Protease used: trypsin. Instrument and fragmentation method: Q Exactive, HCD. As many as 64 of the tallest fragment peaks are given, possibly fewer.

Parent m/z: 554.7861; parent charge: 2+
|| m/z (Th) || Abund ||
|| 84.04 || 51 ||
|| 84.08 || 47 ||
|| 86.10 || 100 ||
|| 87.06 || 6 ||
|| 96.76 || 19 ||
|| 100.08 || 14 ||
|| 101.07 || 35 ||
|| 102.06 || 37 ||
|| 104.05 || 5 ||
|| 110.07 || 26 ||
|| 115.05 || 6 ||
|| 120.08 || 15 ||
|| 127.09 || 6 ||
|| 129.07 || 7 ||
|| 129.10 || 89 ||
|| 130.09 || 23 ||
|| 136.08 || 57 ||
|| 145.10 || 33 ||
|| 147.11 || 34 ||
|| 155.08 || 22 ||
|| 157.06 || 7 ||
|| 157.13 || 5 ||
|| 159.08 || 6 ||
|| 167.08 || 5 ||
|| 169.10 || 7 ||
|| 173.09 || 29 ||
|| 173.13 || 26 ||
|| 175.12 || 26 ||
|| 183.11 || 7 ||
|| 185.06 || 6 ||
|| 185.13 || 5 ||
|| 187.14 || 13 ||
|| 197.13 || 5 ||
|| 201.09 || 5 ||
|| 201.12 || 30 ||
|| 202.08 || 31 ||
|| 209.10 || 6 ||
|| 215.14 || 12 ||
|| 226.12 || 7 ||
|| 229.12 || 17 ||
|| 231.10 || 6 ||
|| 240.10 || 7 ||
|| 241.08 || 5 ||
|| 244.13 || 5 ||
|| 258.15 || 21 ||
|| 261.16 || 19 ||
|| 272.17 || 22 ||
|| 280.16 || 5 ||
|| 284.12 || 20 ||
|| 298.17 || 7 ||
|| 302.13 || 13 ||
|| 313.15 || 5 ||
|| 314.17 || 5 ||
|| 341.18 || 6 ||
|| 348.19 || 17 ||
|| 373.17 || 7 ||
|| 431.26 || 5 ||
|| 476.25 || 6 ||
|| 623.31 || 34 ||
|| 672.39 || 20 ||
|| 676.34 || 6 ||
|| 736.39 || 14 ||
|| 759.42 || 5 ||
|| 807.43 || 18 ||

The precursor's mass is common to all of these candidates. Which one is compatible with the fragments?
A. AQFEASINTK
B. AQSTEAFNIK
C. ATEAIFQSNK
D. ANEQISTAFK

C - ATEAIFQSNK.

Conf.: 0.99
Marked peaks:
mz,ion
84.04,E-H2O immonium
84.08,K-NH3 immonium
86.10,L/I immonium
87.06,N immonium
101.07,Q immonium
102.06,E immonium
120.08,F immonium
129.10,y1-H2O
130.09,y1-NH3
145.10,a2
147.11,y1
155.08,b2-H2O
173.09,b2
244.13,y2-NH3
261.16,y2
284.12,b3-H2O
302.13,b3
314.17,int EAI
348.19,y3
373.17,b4
476.25,y4
623.31,y5
736.39,y6
807.43,y7